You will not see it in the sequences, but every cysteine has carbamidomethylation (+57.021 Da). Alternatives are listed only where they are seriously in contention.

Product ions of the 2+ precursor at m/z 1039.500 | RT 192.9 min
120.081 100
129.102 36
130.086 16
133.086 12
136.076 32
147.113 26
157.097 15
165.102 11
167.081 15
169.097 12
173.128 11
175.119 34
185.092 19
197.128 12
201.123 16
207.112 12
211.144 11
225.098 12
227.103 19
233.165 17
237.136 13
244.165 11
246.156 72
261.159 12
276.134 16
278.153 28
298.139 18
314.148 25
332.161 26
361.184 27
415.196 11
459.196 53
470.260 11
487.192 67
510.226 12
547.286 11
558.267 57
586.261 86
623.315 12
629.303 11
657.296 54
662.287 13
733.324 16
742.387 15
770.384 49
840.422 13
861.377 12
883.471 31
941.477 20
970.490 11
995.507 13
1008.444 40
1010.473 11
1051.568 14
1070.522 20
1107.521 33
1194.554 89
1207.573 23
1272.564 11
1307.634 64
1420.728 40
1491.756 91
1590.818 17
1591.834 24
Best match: FSDHVALLSVFQAWDDAR isolated at M+1, 90%
Mods: none | Formula: C95H137N25O28 | Intensity explained: 68% | Protein match: ATP-dependent RNA helicase A (DHX9, Q08211) | Position in protein: 912-929 | Organism: Homo sapiens | Measured neutral mass: 2076.985 Da (M+1 peak) | Order not shown by the fragments: F1-H4, W14-D15
Fragment assignments:
120.081 imm F
173.128 internal LS-CO
175.119 y1+
201.123 internal LS
207.112 a2+
237.136 internal HV
246.156 y2+
276.134 internal FQ
361.184 y3+
459.196 a4+
487.192 b4+
558.267 a5+
586.261 b5+
629.303 a6+
657.296 b6+
662.287 y5+
733.324 y6+
742.387 a7+
770.384 b7+
861.377 y7+
883.471 b8+
970.490 b9+
1008.444 y8+
1107.521 y9+
1194.554 y10+
1307.634 y11+
1420.728 y12+
1491.756 y13+
1590.818 y14+
1591.834 y14+ 13C

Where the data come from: The sample material stems from Homo sapiens. Proteins were proteolysed with trypsin. The technique used to fragment the peptides was HCD.